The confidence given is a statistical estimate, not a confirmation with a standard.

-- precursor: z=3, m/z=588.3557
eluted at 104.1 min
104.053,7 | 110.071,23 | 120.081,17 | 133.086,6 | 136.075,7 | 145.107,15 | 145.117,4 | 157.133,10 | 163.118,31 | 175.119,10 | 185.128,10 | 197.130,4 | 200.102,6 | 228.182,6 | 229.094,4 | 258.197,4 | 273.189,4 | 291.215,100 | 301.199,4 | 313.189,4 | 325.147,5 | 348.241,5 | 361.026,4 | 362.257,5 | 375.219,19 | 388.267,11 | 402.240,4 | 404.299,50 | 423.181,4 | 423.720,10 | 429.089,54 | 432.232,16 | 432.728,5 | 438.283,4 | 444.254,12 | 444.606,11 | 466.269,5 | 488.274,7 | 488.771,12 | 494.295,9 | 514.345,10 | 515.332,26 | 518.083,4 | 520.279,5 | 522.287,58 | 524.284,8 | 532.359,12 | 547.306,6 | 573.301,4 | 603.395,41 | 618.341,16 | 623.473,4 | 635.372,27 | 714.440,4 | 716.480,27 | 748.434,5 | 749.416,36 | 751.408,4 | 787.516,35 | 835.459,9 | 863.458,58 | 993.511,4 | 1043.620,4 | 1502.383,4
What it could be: {"[iTRAQ4plex]-MVFINNIALAQIK[iTRAQ4plex]": "confident"}
PTMs: an iTRAQ 4-plex tag on the N-terminus and an iTRAQ 4-plex tag on K13
Chemical formula: C76[13C]6H139N19[15N]2O19S
Monoisotopic mass: 1762.0419 Da
Mass error: +1.9 ppm
Intensity explained: 63%
Precursor neutral mass: 1762.045 Da
Explained peaks:
mz,ion
291.215,y1 +K[iTRAQ4plex]
404.299,y2 +I
532.359,y3 +Q
603.395,y4 +A
716.480,y5 +L
787.516,y6 +A
375.219,b2 +[iTRAQ4plex]-MV
522.287,b3 +F
635.372,b4 +I
749.416,b5 +N
863.458,b6 +N
514.345,y3-H2O
515.332,y3-NH3
494.295,a3
835.459,a6
157.133,internal IA-CO
185.128,internal IA
200.102,internal AQ
229.094,internal NN
313.189,internal LAQ
104.053,Imm-M
120.081,Imm-F
145.107,whole tag

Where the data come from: In terms of species, the sample is from Homo sapiens. The sample: strain: HCT116; material: cells; health: colorectal cancer; itraq mix: metastatic clone (116, 117) vs non-metastatic parent clone (114, 115). Cleaved with trypsin. Mass spectrometer used: LTQ Orbitrap Velos.